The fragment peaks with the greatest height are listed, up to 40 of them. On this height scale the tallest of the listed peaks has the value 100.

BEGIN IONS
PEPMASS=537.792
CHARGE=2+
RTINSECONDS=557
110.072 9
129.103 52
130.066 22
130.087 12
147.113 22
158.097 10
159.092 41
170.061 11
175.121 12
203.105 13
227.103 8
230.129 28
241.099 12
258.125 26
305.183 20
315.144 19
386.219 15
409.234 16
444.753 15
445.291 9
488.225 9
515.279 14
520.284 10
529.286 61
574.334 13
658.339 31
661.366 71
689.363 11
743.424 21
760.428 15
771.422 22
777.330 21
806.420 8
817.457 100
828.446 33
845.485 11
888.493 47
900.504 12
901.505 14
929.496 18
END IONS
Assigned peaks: y1 = 147.113, y4 = 445.291, y5 = 574.334, y6 = 661.366, y7 = 760.428, y8 = 817.457, y8 2+ = 409.234, y9 = 888.493, y9 2+ = 444.753, b2 = 258.125, b3 = 315.144, y1-H2O = 129.103, y1-NH3 = 130.087, a2 = 230.129, Imm-W = 159.092
Candidate: WAGVSEAARK (prob. 0.99)
Modified residues: none; Chemical formula: C47H75N15O14; Calculated monoisotopic mass: 1073.5618 Da; Intensity explained: 53%; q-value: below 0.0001; Protein: Uncharacterized protein (DEACI_0348, A0A8S0WVM9); Residues: 101-110; Organism: Acididesulfobacillus acetoxydans

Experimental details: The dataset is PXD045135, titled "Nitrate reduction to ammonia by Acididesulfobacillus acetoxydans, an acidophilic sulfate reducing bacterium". The sample is from Acididesulfobacillus acetoxydans. Digested with trypsin. Acquired on Orbitrap Exploris 480 with HCD.